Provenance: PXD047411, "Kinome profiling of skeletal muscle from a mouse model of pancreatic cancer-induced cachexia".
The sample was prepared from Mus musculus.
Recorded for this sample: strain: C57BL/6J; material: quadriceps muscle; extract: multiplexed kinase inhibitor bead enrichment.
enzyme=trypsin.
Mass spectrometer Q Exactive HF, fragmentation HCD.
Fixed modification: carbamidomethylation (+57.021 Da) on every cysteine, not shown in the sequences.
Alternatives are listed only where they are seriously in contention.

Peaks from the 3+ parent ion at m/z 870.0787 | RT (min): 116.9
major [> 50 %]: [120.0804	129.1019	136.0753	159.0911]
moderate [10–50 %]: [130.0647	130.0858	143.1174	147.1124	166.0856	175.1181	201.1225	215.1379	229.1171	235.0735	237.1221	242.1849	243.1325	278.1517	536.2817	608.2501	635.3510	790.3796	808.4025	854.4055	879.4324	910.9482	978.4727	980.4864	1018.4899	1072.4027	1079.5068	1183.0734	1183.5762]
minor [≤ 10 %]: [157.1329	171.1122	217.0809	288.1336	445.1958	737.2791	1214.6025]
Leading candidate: LKPESMYETWEDDLDGIHIVAF (confidence 0.90)
Mods: none
Theoretical neutral mass: 2607.2203 Da
Intensity explained: 35%
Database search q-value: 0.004
Protein: Calsequestrin-1 (Casq1, O09165)
Neutral mass: 2607.214 Da
Cleavage: one end was not made by the enzyme
Ions assigned: immonium F at 120.0804, immonium W at 159.0911, immonium Y at 136.0753, y1 at 166.0856, b9 at 1079.5068, y2 at 237.1221, b2 at 242.1849, y11 at 1214.6025, internal-PESMYE at 737.2791